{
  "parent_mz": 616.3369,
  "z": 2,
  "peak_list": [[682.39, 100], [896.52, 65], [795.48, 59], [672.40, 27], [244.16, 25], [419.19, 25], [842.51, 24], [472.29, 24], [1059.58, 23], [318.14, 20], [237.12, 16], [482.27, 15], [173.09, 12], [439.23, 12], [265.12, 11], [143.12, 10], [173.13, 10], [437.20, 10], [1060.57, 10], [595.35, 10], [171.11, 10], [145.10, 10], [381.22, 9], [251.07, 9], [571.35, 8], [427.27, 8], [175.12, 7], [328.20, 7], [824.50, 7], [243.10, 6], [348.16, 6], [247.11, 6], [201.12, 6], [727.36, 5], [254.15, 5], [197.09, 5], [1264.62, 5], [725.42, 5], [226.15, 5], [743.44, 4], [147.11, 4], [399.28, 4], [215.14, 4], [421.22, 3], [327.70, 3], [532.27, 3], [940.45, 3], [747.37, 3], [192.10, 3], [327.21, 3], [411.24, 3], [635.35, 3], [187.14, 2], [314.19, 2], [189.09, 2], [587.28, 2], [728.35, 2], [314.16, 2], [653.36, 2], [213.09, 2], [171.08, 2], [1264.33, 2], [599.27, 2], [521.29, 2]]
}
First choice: ATYTISITHPK (near certain, 99%)
Modifications: none
Molecular formula: C56H90N14O17
Calculated monoisotopic mass: 1230.6608 Da
Protein match: Glutamyl aminopeptidase (ENPEP, Q07075)
Position in protein: 241-251
Assignments:
145.10 a2
147.11 y1
173.09 b2
173.13 int. IS-CO
187.14 int. TI-CO
201.12 int. IS
215.14 int. TI
226.15 y2-H2O
237.12 int. TY-CO
244.16 y2
247.11 int. TY-H2O
265.12 int. TY
318.14 b3-H2O
381.22 y3
419.19 b4-H2O
437.20 b4
439.23 int. SITH
482.27 y4
521.29 y9-H2O(2+)
532.27 b5-H2O
595.35 y5
682.39 y6
795.48 y7
896.52 y8
1059.58 y9

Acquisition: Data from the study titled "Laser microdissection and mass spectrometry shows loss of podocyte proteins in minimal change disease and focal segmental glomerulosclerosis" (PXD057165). Sample species: Homo sapiens. Sample conditions: material: kidney glomeruli (laser-microdissected, FFPE biopsy); clinical group: membranous nephropathy. The peptides result from digestion with trypsin. The data come from Q Exactive.